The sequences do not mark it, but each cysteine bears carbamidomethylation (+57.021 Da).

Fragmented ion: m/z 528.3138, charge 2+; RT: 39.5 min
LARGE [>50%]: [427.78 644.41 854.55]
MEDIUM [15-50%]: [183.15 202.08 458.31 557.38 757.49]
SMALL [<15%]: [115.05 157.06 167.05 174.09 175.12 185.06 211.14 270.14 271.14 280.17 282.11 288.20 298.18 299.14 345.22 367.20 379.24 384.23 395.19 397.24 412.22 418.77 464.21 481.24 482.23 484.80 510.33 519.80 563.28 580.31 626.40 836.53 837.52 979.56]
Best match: SNPLSVIGIR [99%]
Molecular formula: C46H82N14O14
Calculated mass: 1054.6135 Da
Intensity explained: 95%
Cleavages seen: 9 of 9
Protein match: Bifunctional protein PyrR (pyrR, A0A0D8FSU6)
What each peak is: 427.78 (y8++) | 644.41 (y6) | 854.55 (y8) | 202.08 (b2) | 757.49 (y7) | 183.15 (PL-CO internal) | 458.31 (y4) | 557.38 (y5) | 211.14 (PL internal) | 345.22 (y3) | 418.77 (y8-H2O++) | 299.14 (b3) | 185.06 (b2-NH3) | 298.18 (PLS internal) | 519.80 (parent-NH3++) | 384.23 (a4) | 175.12 (y1) | 395.19 (b4-NH3) | 174.09 (a2) | 282.11 (b3-NH3) | 412.22 (b4) | 397.24 (PLSV internal) | 280.17 (PLS-H2O internal) | 580.31 (b6-H2O) | 482.23 (b5-NH3) | 271.14 (a3) | 481.24 (b5-H2O) | 510.33 (PLSVI internal) | 626.40 (y6-H2O) | 288.20 (y2) | 837.52 (y8-NH3) | 484.80 (y9++) | 836.53 (y8-H2O)

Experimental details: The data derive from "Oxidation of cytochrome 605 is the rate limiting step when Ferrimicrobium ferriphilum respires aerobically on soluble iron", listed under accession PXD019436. The sample was sourced from Ferrimicrobium acidiphilum DSM 19497. Experimental condition: strain: DSM 19497; material: cells. The proteins had been digested by trypsin. Run on Orbitrap Fusion, fragmented with HCD.